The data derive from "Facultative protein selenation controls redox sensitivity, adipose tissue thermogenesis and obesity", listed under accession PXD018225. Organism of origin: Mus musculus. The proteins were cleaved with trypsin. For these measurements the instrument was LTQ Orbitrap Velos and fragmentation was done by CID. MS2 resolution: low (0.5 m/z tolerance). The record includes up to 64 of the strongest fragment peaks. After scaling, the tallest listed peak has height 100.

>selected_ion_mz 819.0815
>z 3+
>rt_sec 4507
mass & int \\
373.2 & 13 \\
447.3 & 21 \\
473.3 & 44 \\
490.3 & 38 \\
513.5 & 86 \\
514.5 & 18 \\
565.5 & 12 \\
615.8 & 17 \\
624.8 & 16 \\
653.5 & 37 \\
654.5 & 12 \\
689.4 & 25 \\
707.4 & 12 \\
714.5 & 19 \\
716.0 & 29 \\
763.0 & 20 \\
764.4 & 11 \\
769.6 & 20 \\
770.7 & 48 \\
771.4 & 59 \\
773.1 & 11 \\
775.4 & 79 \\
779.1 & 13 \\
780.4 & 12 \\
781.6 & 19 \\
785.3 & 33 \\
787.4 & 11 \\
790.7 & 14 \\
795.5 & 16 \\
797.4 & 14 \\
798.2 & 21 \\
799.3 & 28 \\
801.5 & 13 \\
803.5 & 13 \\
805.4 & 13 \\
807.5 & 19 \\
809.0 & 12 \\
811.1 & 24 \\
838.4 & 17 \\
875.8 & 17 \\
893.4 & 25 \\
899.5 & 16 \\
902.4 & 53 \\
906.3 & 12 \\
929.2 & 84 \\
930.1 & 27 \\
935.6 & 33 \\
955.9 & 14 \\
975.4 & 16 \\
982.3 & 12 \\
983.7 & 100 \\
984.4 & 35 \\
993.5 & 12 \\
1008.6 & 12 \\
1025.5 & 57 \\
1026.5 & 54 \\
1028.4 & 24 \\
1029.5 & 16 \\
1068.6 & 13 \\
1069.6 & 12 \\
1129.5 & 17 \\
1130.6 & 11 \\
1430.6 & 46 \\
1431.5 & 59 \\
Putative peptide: (+229.16)-TC(+125.05)LLNETGDEPFQYK(+229.16)N
Confidence: very high
PTMs: a TMT 6/10/11-plex tag on the N-terminus, N-ethylmaleimide on C2 and a TMT 6/10/11-plex tag on K15
Theoretical neutral mass: 2454.2143 Da
Share of listed intensity explained: 36%
Cleavages seen: 7 of 15
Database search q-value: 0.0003
Fragment assignments:
y2	490.3
y3	653.5
y6	1025.5
y6++	513.5
y10++	714.5
y11++	779.1
b4	785.3
b5	899.5
b6	1028.4
b7	1129.5
b10	1430.6
b10++	716.0
b13++	902.4
b14++	983.7
b11++ or y4-NH3	764.4
y3 M+1	654.5
b6 M+1	1029.5
b7 M+1	1130.6